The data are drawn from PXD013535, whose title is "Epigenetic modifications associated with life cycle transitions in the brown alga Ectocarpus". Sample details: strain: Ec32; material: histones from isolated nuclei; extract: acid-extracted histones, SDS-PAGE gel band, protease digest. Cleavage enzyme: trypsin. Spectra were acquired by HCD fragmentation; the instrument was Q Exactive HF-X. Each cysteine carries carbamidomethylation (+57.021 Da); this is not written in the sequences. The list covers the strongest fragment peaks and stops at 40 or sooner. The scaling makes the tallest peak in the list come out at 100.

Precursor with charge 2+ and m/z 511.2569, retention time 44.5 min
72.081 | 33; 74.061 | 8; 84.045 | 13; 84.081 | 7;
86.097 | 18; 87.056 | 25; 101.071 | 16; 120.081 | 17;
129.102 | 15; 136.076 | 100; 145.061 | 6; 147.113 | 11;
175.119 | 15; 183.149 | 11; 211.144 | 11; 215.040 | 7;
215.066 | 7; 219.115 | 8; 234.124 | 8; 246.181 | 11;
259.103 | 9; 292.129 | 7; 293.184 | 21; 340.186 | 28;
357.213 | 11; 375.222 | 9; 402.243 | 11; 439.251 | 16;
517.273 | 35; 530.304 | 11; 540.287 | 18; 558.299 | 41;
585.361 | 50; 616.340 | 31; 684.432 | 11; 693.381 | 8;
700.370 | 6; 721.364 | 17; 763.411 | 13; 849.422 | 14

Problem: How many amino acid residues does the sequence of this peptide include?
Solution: Residues: 9.

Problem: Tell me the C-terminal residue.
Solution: Arginine, R.

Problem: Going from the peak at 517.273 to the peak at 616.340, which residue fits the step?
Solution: gap=99.067; residue=valine (V); residue mass=99.068

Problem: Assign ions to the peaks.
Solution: 175.119: y1 +R, 402.243: y3 +NL, 517.273: y4 +D, 616.340: y5 +V, 763.411: y6 +F, 145.061: b2 +GS, 259.103: b3 +N, 72.081: immonium V, 86.097: immonium L/I, 87.056: immonium N, 120.081: immonium F

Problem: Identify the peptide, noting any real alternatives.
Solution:
- GSNFVDNLR 0.99

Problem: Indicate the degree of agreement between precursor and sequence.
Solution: That is an error of +0.4 ppm, since the calculated m/z is 511.2567.

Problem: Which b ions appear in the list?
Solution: b2 and b3.

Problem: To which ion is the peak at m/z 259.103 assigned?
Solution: m/z 259.103 is due to b3, that is, the first 3 residues (GSN), charge 1+.

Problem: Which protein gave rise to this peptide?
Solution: Imm downregulated 15 (Esi_0008_0225, D7G761), residues 362 to 370.